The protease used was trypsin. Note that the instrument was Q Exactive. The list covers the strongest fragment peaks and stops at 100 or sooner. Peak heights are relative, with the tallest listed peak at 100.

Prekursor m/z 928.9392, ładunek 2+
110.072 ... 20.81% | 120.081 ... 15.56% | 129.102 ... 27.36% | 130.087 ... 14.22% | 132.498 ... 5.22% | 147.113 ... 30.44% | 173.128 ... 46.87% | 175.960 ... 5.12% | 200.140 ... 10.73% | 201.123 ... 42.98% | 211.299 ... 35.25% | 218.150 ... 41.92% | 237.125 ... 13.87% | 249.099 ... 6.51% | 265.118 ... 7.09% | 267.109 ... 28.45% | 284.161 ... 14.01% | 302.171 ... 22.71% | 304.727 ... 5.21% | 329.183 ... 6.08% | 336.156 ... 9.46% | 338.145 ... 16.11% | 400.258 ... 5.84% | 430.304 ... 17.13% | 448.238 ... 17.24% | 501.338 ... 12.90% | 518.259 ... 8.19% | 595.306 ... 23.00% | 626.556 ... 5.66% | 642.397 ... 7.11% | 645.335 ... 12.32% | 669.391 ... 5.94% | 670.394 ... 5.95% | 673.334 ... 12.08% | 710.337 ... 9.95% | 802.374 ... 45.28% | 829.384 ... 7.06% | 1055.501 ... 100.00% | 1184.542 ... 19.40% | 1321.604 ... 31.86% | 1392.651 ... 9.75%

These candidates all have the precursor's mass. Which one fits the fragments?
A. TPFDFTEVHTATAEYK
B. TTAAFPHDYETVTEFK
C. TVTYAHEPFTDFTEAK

TVTYAHEPFTDFTEAK (C).

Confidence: very high
Identified fragments:
mz,ion
147.113,y1
218.150,y2
448.238,y4
595.306,y5
710.337,y6
1055.501,y9
1184.542,y10
1321.604,y11
1392.651,y12
201.123,b2
302.171,b3
673.334,b6
802.374,b7
129.102,y1-H2O
130.087,y1-NH3
200.140,y2-H2O
329.183,y3-H2O
284.161,b3-H2O
518.259,b5-H2O
173.128,a2
645.335,a6
237.125,int(TY-CO)
249.099,int(HE-H2O)
265.118,int(TY)
267.109,int(HE)
336.156,int(TYA)
338.145,int(AHE)
110.072,imm. H
120.081,imm. F